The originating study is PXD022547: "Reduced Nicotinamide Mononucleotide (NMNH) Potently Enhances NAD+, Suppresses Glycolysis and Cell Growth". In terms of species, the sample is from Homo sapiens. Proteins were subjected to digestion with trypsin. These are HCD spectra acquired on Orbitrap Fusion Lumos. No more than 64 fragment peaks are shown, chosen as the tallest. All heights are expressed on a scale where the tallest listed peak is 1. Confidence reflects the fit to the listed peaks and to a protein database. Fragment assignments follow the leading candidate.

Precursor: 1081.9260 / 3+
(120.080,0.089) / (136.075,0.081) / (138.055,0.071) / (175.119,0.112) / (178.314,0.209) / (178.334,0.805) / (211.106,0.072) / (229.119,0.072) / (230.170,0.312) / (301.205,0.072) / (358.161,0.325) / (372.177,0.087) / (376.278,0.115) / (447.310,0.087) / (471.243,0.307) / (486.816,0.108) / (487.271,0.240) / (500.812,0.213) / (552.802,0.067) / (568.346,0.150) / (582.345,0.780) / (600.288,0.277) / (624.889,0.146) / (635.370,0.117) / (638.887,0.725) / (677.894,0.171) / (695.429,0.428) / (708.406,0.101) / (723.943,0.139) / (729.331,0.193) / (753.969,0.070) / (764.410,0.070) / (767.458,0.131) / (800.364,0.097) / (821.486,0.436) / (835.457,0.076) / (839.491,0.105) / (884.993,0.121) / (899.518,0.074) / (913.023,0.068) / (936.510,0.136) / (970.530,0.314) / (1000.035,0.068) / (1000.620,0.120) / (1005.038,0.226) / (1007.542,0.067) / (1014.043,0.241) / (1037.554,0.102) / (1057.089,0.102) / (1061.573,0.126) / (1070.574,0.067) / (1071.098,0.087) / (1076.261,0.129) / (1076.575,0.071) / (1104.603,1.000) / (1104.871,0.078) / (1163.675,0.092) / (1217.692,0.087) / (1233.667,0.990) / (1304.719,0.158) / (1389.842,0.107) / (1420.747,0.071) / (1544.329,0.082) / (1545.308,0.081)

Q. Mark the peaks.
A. 120.080 [imm. F], 136.075 [imm. Y], 175.119 [y1], 229.119 [internal DL], 230.170 [intact tag], 301.205 [b1], 487.271 [b3], 500.812 [b6^2], 552.802 [y10^2], 582.345 [b7^2], 638.887 [b8^2], 695.429 [b9^2], 708.406 [y6], 723.943 [b10^2], 767.458 [b11^2], 821.486 [y7], 839.491 [b13^2], 913.023 [b14^2], 936.510 [y8], 970.530 [b15^2], 1000.620 [b6], 1005.038 [b16-H2O^2], 1007.542 [y9], 1014.043 [b16^2], 1061.573 [b17-H2O^2], 1070.574 [b17^2], 1076.261 [p-NH3^3], 1104.603 [y10], 1163.675 [b7], 1217.692 [y11], 1304.719 [y12], 1389.842 [b9]

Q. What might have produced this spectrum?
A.
  (tmt)-AADK(tmt)GVYIIGSSGFDSIPADLGVIYTR (confidence 0.99)

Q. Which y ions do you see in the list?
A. y1, y6, y7, y8, y9, y10, y11 and y12.

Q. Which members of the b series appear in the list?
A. b1, b3, b6, b7, b8, b9, b10, b11, b13, b14, b15, b16 and b17.

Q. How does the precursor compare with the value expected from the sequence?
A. Calc. m/z 1081.9270, error -1.0 ppm.